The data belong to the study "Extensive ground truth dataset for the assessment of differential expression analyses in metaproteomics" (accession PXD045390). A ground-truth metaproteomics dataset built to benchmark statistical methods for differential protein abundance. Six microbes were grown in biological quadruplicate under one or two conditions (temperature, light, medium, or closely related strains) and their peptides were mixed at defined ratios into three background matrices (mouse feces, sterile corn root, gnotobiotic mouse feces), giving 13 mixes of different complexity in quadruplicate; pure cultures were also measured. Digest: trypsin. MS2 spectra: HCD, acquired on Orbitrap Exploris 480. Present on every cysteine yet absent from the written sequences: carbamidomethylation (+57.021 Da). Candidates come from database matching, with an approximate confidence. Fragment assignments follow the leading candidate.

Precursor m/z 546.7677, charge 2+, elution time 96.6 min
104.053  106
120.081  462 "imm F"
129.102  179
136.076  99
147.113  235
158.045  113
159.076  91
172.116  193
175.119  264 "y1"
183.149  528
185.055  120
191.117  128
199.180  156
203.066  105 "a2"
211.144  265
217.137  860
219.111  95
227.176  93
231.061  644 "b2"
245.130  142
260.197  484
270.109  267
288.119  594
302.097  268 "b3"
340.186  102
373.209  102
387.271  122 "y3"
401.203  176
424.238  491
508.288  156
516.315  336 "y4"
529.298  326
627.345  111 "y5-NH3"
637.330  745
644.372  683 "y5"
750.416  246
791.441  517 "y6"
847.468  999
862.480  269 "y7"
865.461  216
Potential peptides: {"N[Deamidated]DAFQELVR": "secure"}
Elemental formula: C47H73N13O17
Theoretical neutral mass: 1091.5247 Da
Error: -3.6 ppm
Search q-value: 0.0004
Stretches of unproven order: N1-D2, L7-V8